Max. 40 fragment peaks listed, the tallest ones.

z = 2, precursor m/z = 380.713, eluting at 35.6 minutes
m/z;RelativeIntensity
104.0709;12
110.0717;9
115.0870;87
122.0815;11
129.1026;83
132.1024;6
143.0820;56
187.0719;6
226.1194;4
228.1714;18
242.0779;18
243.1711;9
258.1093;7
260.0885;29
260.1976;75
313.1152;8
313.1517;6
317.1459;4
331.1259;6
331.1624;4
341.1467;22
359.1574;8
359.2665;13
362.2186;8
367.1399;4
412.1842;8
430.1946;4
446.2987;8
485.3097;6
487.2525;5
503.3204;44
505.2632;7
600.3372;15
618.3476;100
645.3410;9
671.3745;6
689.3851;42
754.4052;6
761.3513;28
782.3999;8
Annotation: 132.1024 [y1 +L]; 260.1976 [y2 +K]; 359.2665 [y3 +V]; 446.2987 [y4 +S]; 503.3204 [y5 +G]; 618.3476 [y6 +D]; 689.3851 [y7 +A]; 143.0820 [b2 +AA]; 258.1093 [b3 +D]; 243.1711 [y2-NH3]; 485.3097 [y5-H2O]; 600.3372 [y6-H2O]; 671.3745 [y7-H2O]; 115.0870 [a2]; 187.0719 [int. AD]; 228.1714 [int. VK]; 242.0779 [int. DGS-H2O]; 260.0885 [int. DGS]; 331.1259 [int. ADGS]; 359.1574 [int. DGSV]
Rank 1: AADGSVKL
Match probability: 0.99
Mods: none; Calculated monoisotopic mass: 759.4127 Da; Intensity explained: 69%; Cleavages seen: 7 of 7; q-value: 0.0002; Taxon: Homo sapiens; Precursor neutral mass: 759.411 Da

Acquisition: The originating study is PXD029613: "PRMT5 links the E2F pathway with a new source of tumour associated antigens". The biological source of the sample is Homo sapiens. Protease treatment was omitted before the peptides were measured. The instrument in this experiment was Orbitrap Fusion Lumos.